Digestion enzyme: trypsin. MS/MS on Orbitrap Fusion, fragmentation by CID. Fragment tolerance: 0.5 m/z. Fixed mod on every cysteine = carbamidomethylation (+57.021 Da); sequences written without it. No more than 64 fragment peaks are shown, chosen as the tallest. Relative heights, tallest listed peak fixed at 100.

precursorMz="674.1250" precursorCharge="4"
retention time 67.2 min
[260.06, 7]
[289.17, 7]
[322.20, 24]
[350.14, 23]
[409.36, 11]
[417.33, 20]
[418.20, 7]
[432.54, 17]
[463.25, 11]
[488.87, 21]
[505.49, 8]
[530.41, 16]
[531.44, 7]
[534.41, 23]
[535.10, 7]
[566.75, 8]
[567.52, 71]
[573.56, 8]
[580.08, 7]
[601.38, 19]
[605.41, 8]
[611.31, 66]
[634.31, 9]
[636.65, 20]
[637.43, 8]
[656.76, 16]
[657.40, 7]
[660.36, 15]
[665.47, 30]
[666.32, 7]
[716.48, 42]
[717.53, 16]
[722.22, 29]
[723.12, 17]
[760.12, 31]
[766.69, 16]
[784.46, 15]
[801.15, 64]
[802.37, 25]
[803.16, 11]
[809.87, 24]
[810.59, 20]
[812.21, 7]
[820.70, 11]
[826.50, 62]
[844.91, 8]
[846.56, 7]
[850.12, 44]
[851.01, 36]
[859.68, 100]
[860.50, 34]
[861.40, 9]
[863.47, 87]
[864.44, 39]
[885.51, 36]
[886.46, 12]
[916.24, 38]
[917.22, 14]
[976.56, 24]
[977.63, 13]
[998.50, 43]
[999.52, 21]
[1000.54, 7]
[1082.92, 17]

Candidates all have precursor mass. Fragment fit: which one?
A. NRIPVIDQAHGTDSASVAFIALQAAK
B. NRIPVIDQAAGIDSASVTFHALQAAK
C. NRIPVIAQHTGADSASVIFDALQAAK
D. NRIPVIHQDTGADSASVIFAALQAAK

The answer is C. How many b and y ions does each candidate match? 17 for A, 16 for B, 25 for C and 14 for D.

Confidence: 99%
Matched peaks:
y3: 289.17
y4: 417.33
y5: 530.41
y6: 601.38
y7: 716.48
y8: 863.47
y8(2+): 432.54
y9: 976.56
y9(2+): 488.87
b15(2+): 766.69
b16(2+): 809.87
b17(2+): 859.68
b17(3+): 573.56
b18(2+): 916.24
b18(3+): 611.31
b21(2+): 1082.92
b22(3+): 760.12
b24(3+): 826.50
b25(3+): 850.12
y8-NH3: 846.56
b4-H2O: 463.25
b16-H2O(2+): 801.15
a6: 665.47
y4 iso1: 418.20
y5 iso1: 531.44
y7 iso1: 717.53
y8 iso1: 864.44
y9 iso1: 977.63